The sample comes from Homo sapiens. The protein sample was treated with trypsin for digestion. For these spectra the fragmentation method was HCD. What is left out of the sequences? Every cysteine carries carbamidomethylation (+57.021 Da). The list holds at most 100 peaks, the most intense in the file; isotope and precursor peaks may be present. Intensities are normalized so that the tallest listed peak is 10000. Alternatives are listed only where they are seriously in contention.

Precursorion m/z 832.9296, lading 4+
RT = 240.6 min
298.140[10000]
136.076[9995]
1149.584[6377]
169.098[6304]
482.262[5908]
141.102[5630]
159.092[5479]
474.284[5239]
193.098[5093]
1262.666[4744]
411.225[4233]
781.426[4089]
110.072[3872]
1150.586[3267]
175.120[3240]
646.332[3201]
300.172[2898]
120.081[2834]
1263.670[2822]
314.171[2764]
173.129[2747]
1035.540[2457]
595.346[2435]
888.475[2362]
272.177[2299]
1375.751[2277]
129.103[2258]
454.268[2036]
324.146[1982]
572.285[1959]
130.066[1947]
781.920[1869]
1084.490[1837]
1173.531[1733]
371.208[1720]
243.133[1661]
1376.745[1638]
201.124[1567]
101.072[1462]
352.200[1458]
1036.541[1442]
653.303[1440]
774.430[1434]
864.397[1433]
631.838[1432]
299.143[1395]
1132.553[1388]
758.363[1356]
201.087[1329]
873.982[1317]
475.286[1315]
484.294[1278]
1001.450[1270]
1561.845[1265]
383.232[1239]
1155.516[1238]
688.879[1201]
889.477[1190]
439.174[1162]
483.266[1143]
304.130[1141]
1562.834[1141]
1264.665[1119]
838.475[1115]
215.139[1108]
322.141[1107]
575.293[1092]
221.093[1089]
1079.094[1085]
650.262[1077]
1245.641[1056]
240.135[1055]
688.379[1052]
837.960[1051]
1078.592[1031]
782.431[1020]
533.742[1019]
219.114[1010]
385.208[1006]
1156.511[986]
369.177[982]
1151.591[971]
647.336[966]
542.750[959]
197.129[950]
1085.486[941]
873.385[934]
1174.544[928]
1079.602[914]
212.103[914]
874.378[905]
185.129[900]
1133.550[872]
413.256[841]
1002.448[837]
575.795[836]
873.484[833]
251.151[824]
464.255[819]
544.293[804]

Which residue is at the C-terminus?
R, arginine.

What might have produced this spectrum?
GYTIHWDQTAPAELAIWLINFNKGDWIR
Confidence in the match: 0.99

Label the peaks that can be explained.
imm. Q = 101.07 | imm. H = 110.07 | imm. F = 120.08 | imm. Y = 136.08 | int. AP-CO = 141.10 | imm. W = 159.09 | int. AP = 169.10 | y1 = 175.12 | int. LA = 185.13 | a2 = 193.10 | int. TI-H2O = 197.13 | int. AE = 201.09 | int. TI = 215.14 | b2 = 221.09 | int. APA = 240.14 | int. EL = 243.13 | int. IH = 251.15 | int. IW-CO = 272.18 | int. PAE = 298.14 | int. PAE+i = 299.14 | int. IW = 300.17 | b3-H2O = 304.13 | int. AEL = 314.17 | b3 = 322.14 | int. HW = 324.15 | int. TIH = 352.20 | int. APAE = 369.18 | int. AIW = 371.21 | int. AELA = 385.21 | int. PAEL = 411.23 | int. IWL = 413.26 | int. HWD = 439.17 | y3 = 474.28 | y3+i = 475.29 | int. PAELA = 482.26 | int. PAELA+i = 483.27 | int. LAIW = 484.29 | b9-H2O^2 = 542.75 | a5 = 544.29 | b5 = 572.29 | y9^2 = 575.29 | y9^2+i = 575.80 | int. PAELAI = 595.35 | y10^2 = 631.84 | y5 = 646.33 | y5+i = 647.34 | y11^2 = 688.38 | y11^2+i = 688.88 | b6 = 758.36 | y6 = 774.43 | y12^2 = 781.43 | y12^2+i = 781.92 | y13^2 = 837.96 | b7 = 873.39 | y14^2 = 873.48 | y14^2+i = 873.98 | y7 = 888.48 | y7+i = 889.48 | b8 = 1001.45 | b8+i = 1002.45 | y8 = 1035.54 | y8+i = 1036.54 | y18^2 = 1078.59 | y18^2+i = 1079.09 | y18^2+2i = 1079.60 | b9-H2O = 1084.49 | b9-H2O+i = 1085.49 | y9-NH3 = 1132.55 | y9-NH3+i = 1133.55 | y9 = 1149.58 | y9+i = 1150.59 | y9+2i = 1151.59 | b10-H2O = 1155.52 | b10-H2O+i = 1156.51 | b10 = 1173.53 | b10+i = 1174.54 | y10-NH3 = 1245.64 | y10 = 1262.67 | y10+i = 1263.67 | y10+2i = 1264.67 | y11 = 1375.75 | y11+i = 1376.75 | y12 = 1561.85

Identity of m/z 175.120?
The ion observed at m/z 175.120 is y1. It represents the last residue (R), charge 1+.

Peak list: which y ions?
y1, y3, y5, y6, y7, y8, y9, y10, y11, y12, y13, y14 and y18.

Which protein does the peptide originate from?
Cell migration-inducing and hyaluronan-binding protein (CEMIP, Q8WUJ3), residues 1052 to 1079.

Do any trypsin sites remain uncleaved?
1 altogether: after K23.